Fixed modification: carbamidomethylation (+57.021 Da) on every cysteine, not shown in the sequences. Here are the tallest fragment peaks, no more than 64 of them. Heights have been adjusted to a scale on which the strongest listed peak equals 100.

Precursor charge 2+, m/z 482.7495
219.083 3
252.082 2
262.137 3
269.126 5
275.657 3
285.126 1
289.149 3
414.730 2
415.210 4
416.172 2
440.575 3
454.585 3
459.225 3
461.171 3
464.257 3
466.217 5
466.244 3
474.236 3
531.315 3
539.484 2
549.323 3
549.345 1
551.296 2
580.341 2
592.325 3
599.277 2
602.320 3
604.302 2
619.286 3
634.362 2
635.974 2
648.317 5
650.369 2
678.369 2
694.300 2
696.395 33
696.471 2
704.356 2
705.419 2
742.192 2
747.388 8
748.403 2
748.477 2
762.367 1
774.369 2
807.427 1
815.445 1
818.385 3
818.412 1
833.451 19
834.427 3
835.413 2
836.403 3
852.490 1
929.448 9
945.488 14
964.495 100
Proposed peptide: MHFSK[+86.0368]TK
Certainty: fairly confident, 85%
Precursor error: -0.4 ppm; Matched intensity: 55%; Cleavages seen: 4 of 6; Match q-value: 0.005; From protein: Translocating chain-associated membrane protein 1 (Tram1, Q91V04); Position in protein: 109-115; Protein's organism: Mus musculus; Neutral mass: 963.484 Da; Stretches of unproven order: S4-T6
Interpreted peaks:
b3+ 416.172
prec-NH3++ 474.236
y4-H2O+ 531.315
y4+ 549.323
y5+ 696.395
y6-H2O+ 815.445
b6+ 818.385
y6+ 833.451
prec+ 964.495

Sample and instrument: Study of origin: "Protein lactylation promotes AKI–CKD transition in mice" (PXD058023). Sample organism: Mus musculus. Recorded for this sample: material: kidney. Digestion was done with trypsin. The instrument in this experiment was timsTOF Pro. Where isotope peaks gave a fragment's charge, it was converted to its singly charged m/z.